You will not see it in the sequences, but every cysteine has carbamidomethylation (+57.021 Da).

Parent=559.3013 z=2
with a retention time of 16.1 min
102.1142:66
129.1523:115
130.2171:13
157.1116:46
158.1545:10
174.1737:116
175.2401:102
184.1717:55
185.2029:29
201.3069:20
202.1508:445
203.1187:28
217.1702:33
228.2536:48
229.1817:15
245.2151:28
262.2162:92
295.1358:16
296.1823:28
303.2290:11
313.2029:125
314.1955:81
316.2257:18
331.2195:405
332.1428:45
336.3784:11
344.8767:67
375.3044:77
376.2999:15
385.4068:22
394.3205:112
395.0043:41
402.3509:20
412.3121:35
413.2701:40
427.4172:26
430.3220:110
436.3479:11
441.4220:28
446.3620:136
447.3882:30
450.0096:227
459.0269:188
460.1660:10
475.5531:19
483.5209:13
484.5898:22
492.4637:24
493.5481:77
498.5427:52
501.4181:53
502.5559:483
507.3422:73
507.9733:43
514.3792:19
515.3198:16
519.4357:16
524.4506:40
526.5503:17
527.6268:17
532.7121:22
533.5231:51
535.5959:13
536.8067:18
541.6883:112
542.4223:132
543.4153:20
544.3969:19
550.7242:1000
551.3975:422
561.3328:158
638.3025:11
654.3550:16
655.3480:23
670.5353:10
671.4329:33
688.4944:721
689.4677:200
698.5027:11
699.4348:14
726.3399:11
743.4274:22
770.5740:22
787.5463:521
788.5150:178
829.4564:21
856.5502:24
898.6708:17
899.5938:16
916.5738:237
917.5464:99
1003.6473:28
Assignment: NSEVKNALSR [weak]
Labelled peaks:
mz,ion
726.3399,b7-NH3

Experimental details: Experimental condition: run type: standard. Fragmentation mode: HCD. Sample: chemically synthesised peptides.